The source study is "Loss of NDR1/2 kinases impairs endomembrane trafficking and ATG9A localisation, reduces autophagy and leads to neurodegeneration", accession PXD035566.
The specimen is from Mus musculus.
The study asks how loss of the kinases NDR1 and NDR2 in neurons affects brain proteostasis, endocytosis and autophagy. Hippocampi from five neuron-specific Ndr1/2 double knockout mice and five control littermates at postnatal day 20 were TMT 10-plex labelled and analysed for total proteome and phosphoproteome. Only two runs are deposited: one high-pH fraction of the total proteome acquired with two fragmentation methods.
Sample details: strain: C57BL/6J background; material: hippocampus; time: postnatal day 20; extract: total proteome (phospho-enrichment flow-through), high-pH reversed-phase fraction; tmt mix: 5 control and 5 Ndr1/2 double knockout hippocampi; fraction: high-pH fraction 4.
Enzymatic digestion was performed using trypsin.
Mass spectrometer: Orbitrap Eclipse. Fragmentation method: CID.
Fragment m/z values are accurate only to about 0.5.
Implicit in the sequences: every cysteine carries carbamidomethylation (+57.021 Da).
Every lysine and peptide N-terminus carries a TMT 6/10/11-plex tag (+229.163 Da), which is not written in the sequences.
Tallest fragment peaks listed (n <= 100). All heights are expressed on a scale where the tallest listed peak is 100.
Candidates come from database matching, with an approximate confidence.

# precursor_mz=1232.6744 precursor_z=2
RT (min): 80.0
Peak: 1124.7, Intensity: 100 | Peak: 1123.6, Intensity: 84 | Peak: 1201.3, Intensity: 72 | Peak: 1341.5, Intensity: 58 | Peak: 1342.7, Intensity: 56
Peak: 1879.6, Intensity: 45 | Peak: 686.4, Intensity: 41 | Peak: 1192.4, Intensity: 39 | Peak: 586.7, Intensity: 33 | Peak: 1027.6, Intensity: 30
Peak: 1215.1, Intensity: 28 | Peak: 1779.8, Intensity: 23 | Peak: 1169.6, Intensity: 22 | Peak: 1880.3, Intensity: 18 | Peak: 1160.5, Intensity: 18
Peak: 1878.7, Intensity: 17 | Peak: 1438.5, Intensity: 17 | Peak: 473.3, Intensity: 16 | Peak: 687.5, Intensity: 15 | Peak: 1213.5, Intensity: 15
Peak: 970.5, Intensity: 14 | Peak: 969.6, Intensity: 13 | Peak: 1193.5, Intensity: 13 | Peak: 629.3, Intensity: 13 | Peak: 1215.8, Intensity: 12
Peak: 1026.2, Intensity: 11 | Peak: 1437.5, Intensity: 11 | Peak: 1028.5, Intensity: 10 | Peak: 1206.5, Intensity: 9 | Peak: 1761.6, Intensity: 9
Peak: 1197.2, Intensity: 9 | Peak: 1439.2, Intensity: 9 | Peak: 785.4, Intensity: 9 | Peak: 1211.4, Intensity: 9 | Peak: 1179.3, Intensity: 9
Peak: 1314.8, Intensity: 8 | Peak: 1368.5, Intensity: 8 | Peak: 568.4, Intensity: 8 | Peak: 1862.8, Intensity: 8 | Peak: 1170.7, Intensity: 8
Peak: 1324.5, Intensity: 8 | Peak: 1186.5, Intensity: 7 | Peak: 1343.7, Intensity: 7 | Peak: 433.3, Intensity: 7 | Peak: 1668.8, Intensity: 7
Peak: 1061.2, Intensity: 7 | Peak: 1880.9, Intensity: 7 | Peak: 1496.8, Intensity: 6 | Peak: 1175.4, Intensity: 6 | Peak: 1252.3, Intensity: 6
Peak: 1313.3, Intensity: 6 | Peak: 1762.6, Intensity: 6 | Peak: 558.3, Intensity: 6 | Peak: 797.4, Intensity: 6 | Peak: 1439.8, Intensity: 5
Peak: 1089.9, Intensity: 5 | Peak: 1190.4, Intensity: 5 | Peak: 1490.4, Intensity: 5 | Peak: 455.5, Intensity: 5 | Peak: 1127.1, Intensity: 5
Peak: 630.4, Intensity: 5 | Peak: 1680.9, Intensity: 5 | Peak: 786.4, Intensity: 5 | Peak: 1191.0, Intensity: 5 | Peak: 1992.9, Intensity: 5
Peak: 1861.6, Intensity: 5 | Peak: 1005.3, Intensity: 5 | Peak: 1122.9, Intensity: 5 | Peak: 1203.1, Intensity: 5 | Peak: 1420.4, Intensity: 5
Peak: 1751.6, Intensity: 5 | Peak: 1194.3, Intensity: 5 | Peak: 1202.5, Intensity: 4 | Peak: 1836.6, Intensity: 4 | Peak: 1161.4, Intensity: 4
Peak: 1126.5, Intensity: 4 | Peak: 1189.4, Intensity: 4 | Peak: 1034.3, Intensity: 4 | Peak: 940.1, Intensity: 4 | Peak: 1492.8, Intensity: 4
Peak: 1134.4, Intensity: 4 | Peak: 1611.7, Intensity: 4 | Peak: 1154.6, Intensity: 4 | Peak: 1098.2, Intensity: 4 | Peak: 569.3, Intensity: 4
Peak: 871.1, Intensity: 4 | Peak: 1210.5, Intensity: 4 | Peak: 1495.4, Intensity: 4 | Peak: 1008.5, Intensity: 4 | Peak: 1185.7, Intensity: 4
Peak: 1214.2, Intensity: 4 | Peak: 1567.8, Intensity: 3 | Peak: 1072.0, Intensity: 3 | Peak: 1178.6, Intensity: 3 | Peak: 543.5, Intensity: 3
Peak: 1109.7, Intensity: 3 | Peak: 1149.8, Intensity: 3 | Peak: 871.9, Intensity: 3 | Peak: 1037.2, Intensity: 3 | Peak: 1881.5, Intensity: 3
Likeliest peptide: AATLPNTEGEQPGPSVGPVGK, probability 0.99
Mods: only the fixed ones; Elemental formula: C102[13C]8H180N26[15N]2O35; Explained intensity: 38%; Cleavages seen: 12 of 20; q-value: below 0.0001; Taxon: Mus musculus; Measured neutral mass: 2463.334 Da; Residues the ladder does not order: A1-T3, P5-N6, T7-E8, G9-E10, P14-S15, P18-V19, G20-K21
Interpreted peaks: 433.3 y2, 473.3 b3, 558.3 a4, 568.4 b4-H2O, 569.3 b4-H2O M+1, 629.3 y4, 630.4 y4 M+1, 686.4 y5, 687.5 y5 M+1, 785.4 y6, 786.4 y6 M+1, 797.4 b6, 940.1 y17++, 969.6 y8, 1008.5 y9-H2O, 1026.2 y9, 1027.6 b8, 1028.5 b8 M+1, 1123.6 y10, 1213.5 b10, 1324.5 b11-NH3, 1341.5 b11, 1342.7 b11 M+1, 1437.5 y13, 1438.5 b12, 1878.7 y17